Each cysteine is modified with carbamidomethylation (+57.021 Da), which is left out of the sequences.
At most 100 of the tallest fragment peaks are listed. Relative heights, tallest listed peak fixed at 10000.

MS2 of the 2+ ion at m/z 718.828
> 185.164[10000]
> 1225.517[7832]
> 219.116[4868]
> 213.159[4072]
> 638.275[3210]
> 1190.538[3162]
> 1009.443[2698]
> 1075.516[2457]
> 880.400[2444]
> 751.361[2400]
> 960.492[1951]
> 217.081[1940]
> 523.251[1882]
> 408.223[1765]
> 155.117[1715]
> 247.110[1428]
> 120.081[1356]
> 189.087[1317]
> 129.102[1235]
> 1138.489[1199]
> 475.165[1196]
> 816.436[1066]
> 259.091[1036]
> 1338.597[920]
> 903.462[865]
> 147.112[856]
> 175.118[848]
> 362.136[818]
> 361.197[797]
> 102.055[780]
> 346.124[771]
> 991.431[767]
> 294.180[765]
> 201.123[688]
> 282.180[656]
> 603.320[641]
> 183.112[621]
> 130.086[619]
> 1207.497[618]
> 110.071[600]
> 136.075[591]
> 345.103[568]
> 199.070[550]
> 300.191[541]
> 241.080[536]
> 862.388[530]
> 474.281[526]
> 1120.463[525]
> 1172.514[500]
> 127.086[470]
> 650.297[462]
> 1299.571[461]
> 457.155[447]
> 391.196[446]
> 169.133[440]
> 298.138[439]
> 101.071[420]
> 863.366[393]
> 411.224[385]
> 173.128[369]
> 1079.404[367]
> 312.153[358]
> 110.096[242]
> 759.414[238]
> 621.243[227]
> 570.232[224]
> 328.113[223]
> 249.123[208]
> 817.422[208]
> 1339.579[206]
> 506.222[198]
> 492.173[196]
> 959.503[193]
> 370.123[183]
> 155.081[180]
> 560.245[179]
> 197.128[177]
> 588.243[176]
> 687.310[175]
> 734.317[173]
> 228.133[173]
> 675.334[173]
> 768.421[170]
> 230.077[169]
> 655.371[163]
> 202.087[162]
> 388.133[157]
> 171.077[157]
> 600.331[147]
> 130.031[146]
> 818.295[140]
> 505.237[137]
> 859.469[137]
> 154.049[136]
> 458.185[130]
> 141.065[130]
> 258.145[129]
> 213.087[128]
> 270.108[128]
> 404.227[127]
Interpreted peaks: 175.118 y1, 361.197 y2, 474.281 y3, 603.320 y4, 759.414 y6, 816.436 y7, 903.462 y8, 960.492 y9, 1075.516 y10, 1190.538 y11, 247.110 b2, 362.136 b3, 183.112 b2-CH4SO, 298.138 b3-CH4SO, 219.116 a2, 102.055 Imm-E
Candidate peptides:
1. M[+15.9949]VDDGSGGVEIWR (confident)
Modified residues: oxidation on M1
Formula: C60H93N17O22S
Intensity explained: 23%
Bonds covered: 10 of 12
From protein: Scinderin (Scin, Q60604)
Precursor neutral mass: 1435.641 Da
Specificity: one end was not made by the enzyme

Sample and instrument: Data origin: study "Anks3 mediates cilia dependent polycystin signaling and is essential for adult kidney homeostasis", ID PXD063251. Organism of origin: Mus musculus. The study asks how Anks3 mediates cilia-dependent polycystin signaling in the kidney. Anks3 was immunoprecipitated from primary kidney cell cultures of an inducible Pkd1 conditional mouse line, with (Pkd1 knockout) or without (wild type) in vitro doxycycline induction, three mice each. The Anks3 interactors and phosphorylation changes were compared by label-free proteomics. Protease: trypsin. The experiment used Q Exactive Plus as its mass spectrometer.